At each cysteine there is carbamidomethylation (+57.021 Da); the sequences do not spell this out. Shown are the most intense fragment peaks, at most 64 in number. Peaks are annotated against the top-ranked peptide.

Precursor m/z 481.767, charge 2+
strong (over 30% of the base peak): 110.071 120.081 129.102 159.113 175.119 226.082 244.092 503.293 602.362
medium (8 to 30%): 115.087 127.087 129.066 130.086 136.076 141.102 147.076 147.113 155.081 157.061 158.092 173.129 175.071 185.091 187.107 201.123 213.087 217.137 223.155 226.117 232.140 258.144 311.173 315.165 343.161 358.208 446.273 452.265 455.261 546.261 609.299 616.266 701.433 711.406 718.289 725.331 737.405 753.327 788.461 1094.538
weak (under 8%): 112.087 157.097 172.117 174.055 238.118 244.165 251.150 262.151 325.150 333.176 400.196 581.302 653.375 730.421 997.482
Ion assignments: y1 at 175.119, y4 at 446.273, y5 at 503.293, y6 at 602.362, y7 at 701.433, y8 at 788.461, b2 at 175.071, y1-NH3 at 158.092, y3-NH3 at 358.208, b2-H2O at 157.061, b3-H2O at 244.092, b4-H2O at 343.161, a2 at 147.076, imm R-NH3 at 112.087
Rank 1: SSSVVGATVR
ID confidence: 99%
Matched intensity: 38% | Protein match: LOW QUALITY PROTEIN: CLIP-associating protein (LOC118280082, A0A9R0F4G4) | Residues: 760-769 | Species: Spodoptera frugiperda | Measured neutral mass: 961.519 Da

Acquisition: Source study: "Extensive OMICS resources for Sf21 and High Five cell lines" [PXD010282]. Species in the dataset: Spodoptera frugiperda and Trichoplusia ni. Conditions of this sample: strain: Sf21; material: cells; extract: tryptic peptides, high pH reversed-phase prefractionated; method: MaxQuant Andromeda peak list, HCD FTMS. For digestion, trypsin was used. Multiply charged fragments may be listed at their singly charged m/z, since the data were charge-deconvoluted.